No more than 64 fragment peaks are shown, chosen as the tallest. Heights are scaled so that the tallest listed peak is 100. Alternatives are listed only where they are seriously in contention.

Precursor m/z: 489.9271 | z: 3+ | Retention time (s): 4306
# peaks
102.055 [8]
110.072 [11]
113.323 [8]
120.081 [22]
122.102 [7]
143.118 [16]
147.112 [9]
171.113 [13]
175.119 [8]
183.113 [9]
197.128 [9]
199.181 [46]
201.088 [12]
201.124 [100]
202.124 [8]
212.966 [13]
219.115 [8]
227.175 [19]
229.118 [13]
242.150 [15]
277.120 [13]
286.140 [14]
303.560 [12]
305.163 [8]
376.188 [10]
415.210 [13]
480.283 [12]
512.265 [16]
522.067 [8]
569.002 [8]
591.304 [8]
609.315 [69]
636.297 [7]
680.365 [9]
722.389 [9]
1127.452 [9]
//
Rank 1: DLGLAFEIPPHMK (confidence 0.99)
Modifications: none | Monoisotopic mass: 1466.7592 Da | Precursor mass error: +0.2 ppm | Bonds covered: 7 of 12 | Source protein: ATP-dependent RNA helicase DDX1 (DDX1, Q0IIK5) | Location: 211-223
Fragment assignments: 102.055 = immonium E, 110.072 = immonium H, 120.081 = immonium F, 143.118 = internal LG-CO, 147.112 = y1, 171.113 = internal LG, 201.124 = a2, 202.124 = a2 isotope, 219.115 = internal AF, 229.118 = b2, 242.150 = internal GLA, 277.120 = internal FE, 286.140 = b3, 305.163 = y5²⁺, 415.210 = y3, 512.265 = y4, 609.315 = y5, 722.389 = y6

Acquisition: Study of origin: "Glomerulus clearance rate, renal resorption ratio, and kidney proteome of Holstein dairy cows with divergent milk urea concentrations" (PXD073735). organism=Bos taurus. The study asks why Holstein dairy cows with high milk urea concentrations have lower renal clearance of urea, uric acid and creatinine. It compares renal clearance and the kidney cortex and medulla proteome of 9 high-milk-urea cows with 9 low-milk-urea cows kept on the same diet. Sample details: strain: German Holstein; material: kidney cortex and medulla; medium: total mixed ration, 15% crude protein. Digestion enzyme: trypsin. Run on Q Exactive HF.